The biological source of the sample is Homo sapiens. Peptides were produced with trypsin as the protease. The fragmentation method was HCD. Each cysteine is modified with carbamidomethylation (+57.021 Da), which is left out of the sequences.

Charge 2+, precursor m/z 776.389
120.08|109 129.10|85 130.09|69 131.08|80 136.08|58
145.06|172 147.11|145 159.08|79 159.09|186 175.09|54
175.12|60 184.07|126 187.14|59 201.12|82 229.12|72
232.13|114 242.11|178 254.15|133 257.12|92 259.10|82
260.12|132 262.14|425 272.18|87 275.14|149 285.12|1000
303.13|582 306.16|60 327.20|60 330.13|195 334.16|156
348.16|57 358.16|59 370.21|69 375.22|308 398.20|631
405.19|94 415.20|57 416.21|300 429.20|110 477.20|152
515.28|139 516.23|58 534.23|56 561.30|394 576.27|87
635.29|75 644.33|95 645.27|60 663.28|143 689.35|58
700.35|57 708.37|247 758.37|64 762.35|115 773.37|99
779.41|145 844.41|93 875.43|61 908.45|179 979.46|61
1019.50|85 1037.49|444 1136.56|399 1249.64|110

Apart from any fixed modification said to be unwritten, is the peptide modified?
Yes, this peptide carries carbamylation on the N-terminus.

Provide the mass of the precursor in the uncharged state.
Neutral mass = 2 × (m/z − 1.00728) = 1550.763 Da.

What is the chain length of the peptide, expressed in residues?
It has 13 residues.

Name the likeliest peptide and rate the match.
(carb)-TGTLVEEAFWIDK (99%)

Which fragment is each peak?
y1 +K	147.11
y2 +D	262.14
y3 +I	375.22
y4 +W	561.30
y5 +F	708.37
y6 +A	779.41
y7 +E	908.45
y8 +E	1037.49
y9 +V	1136.56
y10 +L	1249.64
b1 +(carb)-T	145.06
b3 +GT	303.13
b4 +L	416.21
b5 +V	515.28
b6 +E	644.33
b7 +E	773.37
y1-H2O	129.10
y1-NH3	130.09
b2-H2O	184.07
b3-H2O	285.12
b4-H2O	398.20
a3	275.14
internal GT-CO	131.08
internal GT	159.08
internal VE-CO	201.12
internal VE	229.12
internal FW-CO	306.16
internal EEA	330.13
internal FW	334.16
internal EAF	348.16
internal VEE	358.16
internal AFW	405.19
internal WID	415.20
internal VEEA	429.20
internal EEAF	477.20
internal EAFW	534.23
imm. F	120.08
imm. W	159.09

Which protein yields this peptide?
Apoptotic chromatin condensation inducer in the nucleus (ACIN1, Q9UKV3), residues 1035 to 1047.